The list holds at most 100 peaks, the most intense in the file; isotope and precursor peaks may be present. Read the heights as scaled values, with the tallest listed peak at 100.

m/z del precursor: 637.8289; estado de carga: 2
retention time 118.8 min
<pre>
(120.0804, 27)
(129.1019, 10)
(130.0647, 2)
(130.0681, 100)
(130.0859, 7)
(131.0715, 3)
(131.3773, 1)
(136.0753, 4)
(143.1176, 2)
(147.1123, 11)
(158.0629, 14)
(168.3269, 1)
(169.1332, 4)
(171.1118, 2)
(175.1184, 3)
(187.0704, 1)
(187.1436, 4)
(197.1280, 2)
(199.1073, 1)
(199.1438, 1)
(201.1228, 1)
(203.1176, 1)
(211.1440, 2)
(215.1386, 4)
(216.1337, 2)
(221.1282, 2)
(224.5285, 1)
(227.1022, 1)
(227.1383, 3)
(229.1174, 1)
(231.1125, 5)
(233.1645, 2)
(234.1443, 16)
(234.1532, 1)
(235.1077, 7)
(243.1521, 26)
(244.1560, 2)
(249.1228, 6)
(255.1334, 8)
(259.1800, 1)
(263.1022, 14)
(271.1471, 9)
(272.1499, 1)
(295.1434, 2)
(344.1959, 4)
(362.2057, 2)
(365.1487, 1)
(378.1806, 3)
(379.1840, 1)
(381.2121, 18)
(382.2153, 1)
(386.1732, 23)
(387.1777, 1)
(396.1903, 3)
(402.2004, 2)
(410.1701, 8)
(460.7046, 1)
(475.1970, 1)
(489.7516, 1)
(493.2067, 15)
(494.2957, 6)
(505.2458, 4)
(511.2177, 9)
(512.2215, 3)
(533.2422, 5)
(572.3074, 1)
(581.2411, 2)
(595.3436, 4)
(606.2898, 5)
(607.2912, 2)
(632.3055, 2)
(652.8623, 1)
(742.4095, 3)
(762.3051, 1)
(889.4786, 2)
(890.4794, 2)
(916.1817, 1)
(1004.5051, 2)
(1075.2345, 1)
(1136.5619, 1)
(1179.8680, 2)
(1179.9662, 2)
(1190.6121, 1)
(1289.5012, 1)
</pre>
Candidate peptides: {"(+26.02)-MLDFFTIFSK": "probable, 90%"}
Modified residues: an acetaldehyde adduct on the N-terminus; Calculated mass: 1273.6417 Da; Precursor error: +1.2 ppm; Share of listed intensity explained: 81%; Protein's organism: Homo sapiens; Order taken from the database: none
Peaks accounted for: a1 at 130.0681, immonium F at 120.0804, a2 at 243.1521, b3 at 386.1732, y3 at 381.2121, y2 at 234.1443, internal DF at 263.1022, b1 at 158.0629, y1 at 147.1123, y1-H2O at 129.1019, internal DFFT at 511.2177, b2 at 271.1471, internal DFF at 410.1701, y1-NH3 at 130.0859, internal FS at 235.1077, internal FT at 249.1228, y4 at 494.2957, b4 at 533.2422, internal FT-H2O at 231.1125, a4 at 505.2458, internal TI-CO at 187.1436, y5 at 595.3436, internal TI at 215.1386, internal FTI-H2O at 344.1959, y6 at 742.4095, internal FFT-H2O at 378.1806, a1 13C at 131.0715, internal FFT at 396.1903, internal DFFT 13C at 512.2215, internal FF at 295.1434, y8 at 1004.5051, internal FT-CO at 221.1282, y7 at 889.4786, a2 13C at 244.1560, y2-H2O at 216.1337, y7 13C at 890.4794, internal FTI at 362.2057, internal TI-H2O at 197.1280, y3 13C at 382.2153, b3 13C at 387.1777, b2 13C at 272.1499, internal FFT-H2O 13C at 379.1840, internal LD at 229.1174, internal LD-CO at 201.1228

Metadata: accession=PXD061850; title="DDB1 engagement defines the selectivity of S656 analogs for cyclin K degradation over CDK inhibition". Organism: Homo sapiens. Experimental condition: strain: OCI-AML5; material: cells. Digestion: trypsin. Note that the data were acquired on Q Exactive HF with HCD fragmentation.